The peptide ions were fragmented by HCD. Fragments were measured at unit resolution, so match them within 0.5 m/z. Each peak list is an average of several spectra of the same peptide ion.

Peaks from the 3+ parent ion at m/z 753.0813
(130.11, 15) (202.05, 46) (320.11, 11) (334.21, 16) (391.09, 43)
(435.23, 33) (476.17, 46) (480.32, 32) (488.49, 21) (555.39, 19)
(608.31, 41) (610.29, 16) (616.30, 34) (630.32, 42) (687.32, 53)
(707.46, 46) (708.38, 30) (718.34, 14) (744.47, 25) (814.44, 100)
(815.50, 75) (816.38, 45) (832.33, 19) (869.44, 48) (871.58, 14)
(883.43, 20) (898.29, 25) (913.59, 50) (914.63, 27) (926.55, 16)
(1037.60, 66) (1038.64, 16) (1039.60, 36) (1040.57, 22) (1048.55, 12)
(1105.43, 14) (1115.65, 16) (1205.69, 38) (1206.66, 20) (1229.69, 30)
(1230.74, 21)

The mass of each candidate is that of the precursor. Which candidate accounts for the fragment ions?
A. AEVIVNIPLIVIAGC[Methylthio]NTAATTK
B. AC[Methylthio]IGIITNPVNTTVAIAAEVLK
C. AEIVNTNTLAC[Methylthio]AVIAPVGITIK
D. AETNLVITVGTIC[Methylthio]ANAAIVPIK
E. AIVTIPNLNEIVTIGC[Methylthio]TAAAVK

B (AC[Methylthio]IGIITNPVNTTVAIAAEVLK). The counts of b and y ions that match are 1 for A, 11 for B, 6 for C, 4 for D and 2 for E.

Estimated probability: 99%
Peak annotations: 630.32 is y6, 814.44 is y8, 913.59 is y9, 1115.65 is y11, 1229.69 is y12, 334.21 is b3, 391.09 is b4, 718.34 is b7, 832.33 is b8, 130.11 is y1-NH3, 914.63 is y9 M+1, 1230.74 is y12 M+1